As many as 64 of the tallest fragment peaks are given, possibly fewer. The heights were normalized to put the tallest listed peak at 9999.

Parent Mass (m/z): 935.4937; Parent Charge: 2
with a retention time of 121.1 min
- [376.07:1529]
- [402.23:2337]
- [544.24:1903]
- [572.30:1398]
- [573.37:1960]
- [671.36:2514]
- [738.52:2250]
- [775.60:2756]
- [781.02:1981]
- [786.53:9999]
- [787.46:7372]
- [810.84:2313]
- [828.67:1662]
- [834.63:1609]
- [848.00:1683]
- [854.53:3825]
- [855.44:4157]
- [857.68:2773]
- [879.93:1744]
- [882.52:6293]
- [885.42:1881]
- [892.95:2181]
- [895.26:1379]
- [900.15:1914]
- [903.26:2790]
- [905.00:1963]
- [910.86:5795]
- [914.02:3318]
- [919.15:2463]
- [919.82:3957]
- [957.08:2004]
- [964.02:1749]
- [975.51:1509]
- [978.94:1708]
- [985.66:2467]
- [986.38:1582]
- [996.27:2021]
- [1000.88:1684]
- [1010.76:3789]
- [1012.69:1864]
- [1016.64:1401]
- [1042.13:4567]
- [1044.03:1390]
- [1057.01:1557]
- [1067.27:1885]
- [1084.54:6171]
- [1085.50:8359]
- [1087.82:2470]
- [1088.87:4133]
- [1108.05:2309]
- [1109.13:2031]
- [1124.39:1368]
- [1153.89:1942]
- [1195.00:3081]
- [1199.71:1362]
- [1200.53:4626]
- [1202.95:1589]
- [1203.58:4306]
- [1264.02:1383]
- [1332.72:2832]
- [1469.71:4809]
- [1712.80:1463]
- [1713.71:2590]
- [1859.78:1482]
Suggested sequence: [+229.1629]-GDGLVDVMWEYK[+229.1629]
Match confidence: 99%
Mods: a TMT 6/10/11-plex tag on the N-terminus and a TMT 6/10/11-plex tag on K12
Chemical formula: C80[13C]8H134N16[15N]2O24S
Monoisotopic mass: 1868.9748 Da
Error: -1.1 ppm
Bond coverage: 6 of 11
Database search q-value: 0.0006
Protein: CD2 antigen cytoplasmic tail-binding protein 2 (CD2BP2, O95400)
Protein's organism: Homo sapiens
Residues the ladder does not order: G1-D2, G3-L4, W9-K12
Fragment annotation: 854.53 [y4] | 985.66 [y5] | 1084.54 [y6] | 1199.71 [y7] | 402.23 [b2] | 572.30 [b4] | 671.36 [b5] | 786.53 [b6] | 885.42 [b7] | 1016.64 [b8] | 544.24 [a4]

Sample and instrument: Sample source (organism): Homo sapiens. Protease: trypsin. The spectra come from Orbitrap Fusion Lumos, and fragmentation was by CID. Fragment tolerance: 0.5 m/z.